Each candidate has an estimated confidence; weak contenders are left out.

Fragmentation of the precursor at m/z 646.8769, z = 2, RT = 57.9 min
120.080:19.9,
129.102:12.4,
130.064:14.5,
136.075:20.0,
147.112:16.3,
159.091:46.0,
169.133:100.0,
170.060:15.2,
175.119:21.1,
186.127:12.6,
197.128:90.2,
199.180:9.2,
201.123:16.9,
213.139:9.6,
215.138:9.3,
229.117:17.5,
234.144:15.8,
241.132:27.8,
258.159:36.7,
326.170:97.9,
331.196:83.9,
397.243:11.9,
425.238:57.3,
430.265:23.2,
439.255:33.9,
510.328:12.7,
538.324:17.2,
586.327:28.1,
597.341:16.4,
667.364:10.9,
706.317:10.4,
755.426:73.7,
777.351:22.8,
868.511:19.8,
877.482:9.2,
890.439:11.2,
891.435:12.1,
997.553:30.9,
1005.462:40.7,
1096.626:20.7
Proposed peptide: VPVELPVEVPSK
Match probability: 99%
Modified residues: none; Calculated mass: 1291.7388 Da; Precursor error: +0.4 ppm; Matched intensity: 66%; Bonds covered: 9 of 11; Protein match: Involucrin (IVL, P07476); Residues: 47-58
Peak annotations: 129.10 y1-H2O, 147.11 y1, 169.13 a2, 197.13 b2, 201.12 int. VE-CO, 229.12 int. VE, 234.14 y2, 326.17 int. PVE, 331.20 y3, 397.24 a4, 425.24 b4, 430.27 y4, 439.26 int. PVEL, 510.33 a5, 538.32 b5, 597.34 y11++, 755.43 y7, 868.51 y8, 997.55 y9, 1096.63 y10
Looks chimeric with: WVDIALEC(cam)ER, charge 2, m/z 645.81; its peaks: 175.12 y1, 706.32 y5, 777.35 y6, 890.44 y7, 1005.46 y8

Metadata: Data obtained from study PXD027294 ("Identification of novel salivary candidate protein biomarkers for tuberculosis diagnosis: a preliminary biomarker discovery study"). The sample originates from Homo sapiens. Conditions of this sample: material: saliva. Proteins were subjected to digestion with trypsin. Instrument: Q Exactive, HCD.